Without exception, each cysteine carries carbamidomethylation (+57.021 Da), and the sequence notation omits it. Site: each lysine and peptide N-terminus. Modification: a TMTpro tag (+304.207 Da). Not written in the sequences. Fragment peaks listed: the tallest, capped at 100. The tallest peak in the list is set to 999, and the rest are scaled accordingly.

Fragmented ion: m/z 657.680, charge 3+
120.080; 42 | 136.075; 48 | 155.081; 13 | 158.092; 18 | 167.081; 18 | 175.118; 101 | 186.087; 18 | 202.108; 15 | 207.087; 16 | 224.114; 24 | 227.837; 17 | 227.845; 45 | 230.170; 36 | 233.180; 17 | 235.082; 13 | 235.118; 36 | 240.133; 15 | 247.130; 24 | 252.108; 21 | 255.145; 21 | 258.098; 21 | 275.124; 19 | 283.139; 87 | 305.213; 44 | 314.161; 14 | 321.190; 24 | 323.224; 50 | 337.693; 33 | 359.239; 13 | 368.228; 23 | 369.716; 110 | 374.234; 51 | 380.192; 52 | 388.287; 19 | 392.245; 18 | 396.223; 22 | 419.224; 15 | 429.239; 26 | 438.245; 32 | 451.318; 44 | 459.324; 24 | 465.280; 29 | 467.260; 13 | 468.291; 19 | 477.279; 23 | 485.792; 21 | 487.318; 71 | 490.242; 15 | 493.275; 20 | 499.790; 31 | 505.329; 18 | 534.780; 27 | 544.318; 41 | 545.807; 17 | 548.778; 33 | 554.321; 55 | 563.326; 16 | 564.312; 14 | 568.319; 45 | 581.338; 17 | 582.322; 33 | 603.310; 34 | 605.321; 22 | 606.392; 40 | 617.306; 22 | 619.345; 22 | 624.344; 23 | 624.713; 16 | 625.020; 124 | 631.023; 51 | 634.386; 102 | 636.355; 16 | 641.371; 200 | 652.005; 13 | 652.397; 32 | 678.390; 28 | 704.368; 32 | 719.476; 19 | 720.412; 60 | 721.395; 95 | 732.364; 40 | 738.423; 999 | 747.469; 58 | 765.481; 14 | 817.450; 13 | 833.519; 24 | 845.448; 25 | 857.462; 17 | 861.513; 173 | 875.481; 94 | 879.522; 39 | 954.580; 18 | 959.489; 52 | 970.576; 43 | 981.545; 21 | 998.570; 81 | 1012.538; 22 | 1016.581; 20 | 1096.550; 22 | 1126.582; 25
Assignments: 120.080 is imm. F; 155.081 is int. PG; 158.092 is y1-NH3; 175.118 is y1; 186.087 is int. GQ; 224.114 is int. NH-CO; 235.118 is int. HP; 247.130 is int. HH-CO; 252.108 is int. NH; 275.124 is int. HH; 283.139 is int. PGQ; 305.213 is intact tag; 321.190 is y6 2+; 359.239 is y3; 369.716 is y7 2+; 380.192 is int. PPGQ; 396.223 is int. PGQI; 438.245 is y8 2+; 467.260 is int. PGQIA; 487.318 is b2-H3PO4; 493.275 is int. PPGQI; 499.790 is b6-H3PO4 2+; 544.318 is y5; 548.778 is b6 2+; 564.312 is int. PPGQIA; 568.319 is b7-H3PO4 2+; 617.306 is b7 2+; 624.344 is y6-NH3; 625.020 is precursor-H3PO4 3+; 634.386 is b3-H3PO4; 641.371 is y6; 652.005 is precursor-NH3 3+; 704.368 is a3; 721.395 is y7-NH3; 732.364 is b3; 738.423 is y7; 747.469 is b4-H3PO4; 817.450 is a4; 845.448 is b4; 861.513 is b5-H3PO4; 875.481 is y8; 959.489 is b5; 998.570 is b6-H3PO4; 1012.538 is y9; 1096.550 is b6; 1126.582 is y10
Proposed peptide: S[Phospho]LFINHHPPGQIAR
How sure: 0.99
Modifications: phosphorylation on S1; Chemical formula: C80[13C]7H137N24[15N]2O24P; Calculated mass: 1970.0212 Da; Intensity explained: 69%; Backbone bonds with an ion: 9 of 13; Source protein: Cyclin-Y (CCNY, Q8ND76); Taxon: Homo sapiens; Residues the ladder does not order: S1-F3, G10-Q11, I12-A13

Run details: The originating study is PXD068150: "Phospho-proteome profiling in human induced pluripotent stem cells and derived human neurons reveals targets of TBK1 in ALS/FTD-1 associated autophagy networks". The biological source of the sample is Homo sapiens. Sample details: method: TMTpro 18-plex, Orbitrap HCD MS2. Protease: trypsin. The peptide ions were fragmented by HCD.